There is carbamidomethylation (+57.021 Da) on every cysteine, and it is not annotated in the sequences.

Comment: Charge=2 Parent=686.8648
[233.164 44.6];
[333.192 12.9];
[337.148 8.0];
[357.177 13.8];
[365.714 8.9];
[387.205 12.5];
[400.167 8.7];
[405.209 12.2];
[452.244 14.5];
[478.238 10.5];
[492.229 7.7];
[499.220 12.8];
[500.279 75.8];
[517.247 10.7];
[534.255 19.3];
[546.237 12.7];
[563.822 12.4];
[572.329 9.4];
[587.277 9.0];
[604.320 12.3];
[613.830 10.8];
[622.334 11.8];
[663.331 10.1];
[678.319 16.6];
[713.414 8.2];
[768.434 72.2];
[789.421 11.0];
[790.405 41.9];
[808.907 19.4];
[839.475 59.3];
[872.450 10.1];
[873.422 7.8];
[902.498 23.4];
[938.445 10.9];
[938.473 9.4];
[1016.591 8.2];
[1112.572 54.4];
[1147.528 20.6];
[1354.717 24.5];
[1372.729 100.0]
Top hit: FLGSEAGPLPAWK, firm
Chemical formula: C66H97N15O17; Calculated mass: 1371.7187 Da; Mass error: -2.6 ppm; Share of listed intensity explained: 47%; Bond coverage: 6 of 12; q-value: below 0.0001; Organism: Akkermansia muciniphila; Measured neutral mass: 1371.715 Da; Order not shown by the fragments: F1-L2, G3-S4, G7-L9, P10-A11, W12-K13
Peaks accounted for: 233.16 [a2]; 333.19 [y2]; 387.21 [b4-H2O]; 405.21 [b4]; 534.26 [b5]; 587.28 [b6-H2O]; 768.43 [y7]; 839.48 [y8]; 872.45 [b9]; 1112.57 [y11]; 1372.73 [prec]

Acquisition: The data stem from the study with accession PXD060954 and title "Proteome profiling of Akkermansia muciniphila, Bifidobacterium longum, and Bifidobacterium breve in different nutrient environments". Source species: Akkermansia muciniphila ATCC BAA-835. Recorded for this sample: strain: ATCC BAA-835; treatment: monoculture; medium: BHI base medium; material: cell pellet; time: 24 h. Protease used: trypsin. The spectra were recorded on timsTOF Pro.